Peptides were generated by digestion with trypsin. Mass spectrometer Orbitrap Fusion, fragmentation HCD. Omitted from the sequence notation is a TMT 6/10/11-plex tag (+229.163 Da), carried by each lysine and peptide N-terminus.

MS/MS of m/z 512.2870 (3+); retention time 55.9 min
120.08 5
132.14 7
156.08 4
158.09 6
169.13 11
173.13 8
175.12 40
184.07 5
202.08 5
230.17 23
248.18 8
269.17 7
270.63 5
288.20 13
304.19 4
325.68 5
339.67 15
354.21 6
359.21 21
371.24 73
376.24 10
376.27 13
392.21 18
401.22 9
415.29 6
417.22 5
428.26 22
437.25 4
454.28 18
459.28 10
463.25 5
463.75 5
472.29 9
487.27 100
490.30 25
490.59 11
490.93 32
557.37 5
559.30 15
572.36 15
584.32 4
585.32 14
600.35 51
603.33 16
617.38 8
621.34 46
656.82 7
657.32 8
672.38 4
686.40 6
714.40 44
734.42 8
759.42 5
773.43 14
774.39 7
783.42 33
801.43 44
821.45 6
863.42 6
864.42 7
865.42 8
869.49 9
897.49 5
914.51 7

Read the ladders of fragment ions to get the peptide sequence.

The precursor m/z of 512.2870 at charge 3+ translates to a neutral mass of 1533.839 Da.

y-ion ladder, read starting at the C-terminus, from H2O plus a proton (19.018):
y1 175.12: +156.10 = R
y2 288.20: +113.08 = L/I
y4 490.30: +202.10 = tentatively T + T
y5 621.34: +131.04 = M
y6 734.42: +113.08 = L/I
y7 821.45: +87.03 = S
MH+ exceeds the last y ion by 713.40, corresponding to a gap, not read here

The b ions, taken from the N-terminus, build up from a proton (1.007):
b1 359.21: +358.20 = E with the terminal +229.16
b2 487.27: +128.06 = Q
b3 600.35: +113.08 = L/I
b4 714.40: +114.05 = N
b5 801.43: +87.03 = S
b6 914.51: +113.08 = L/I

Putting the steps together: EQLNSLM[202.10]LR. This is not a full sequence. Leu and Ile weigh the same, so both are written L.

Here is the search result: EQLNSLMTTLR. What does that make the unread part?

Gap 202.10 -> TT (202.095)
Calculated mass 1533.839 Da; observed 1533.839 Da.

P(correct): 99%
Ion assignments: 158.09: y1-NH3, 175.12: y1, 184.07: int. NS-H2O, 202.08: int. NS, 230.17: tag ion, 288.20: y2, 359.21: b1, 371.24: y3-H2O, 459.28: a2, 472.29: y4-H2O, 487.27: b2, 490.30: y4, 572.36: a3, 600.35: b3, 603.33: y5-H2O, 621.34: y5, 686.40: a4, 714.40: b4, 734.42: y6, 773.43: a5, 783.42: b5-H2O, 801.43: b5, 821.45: y7, 897.49: b6-NH3, 914.51: b6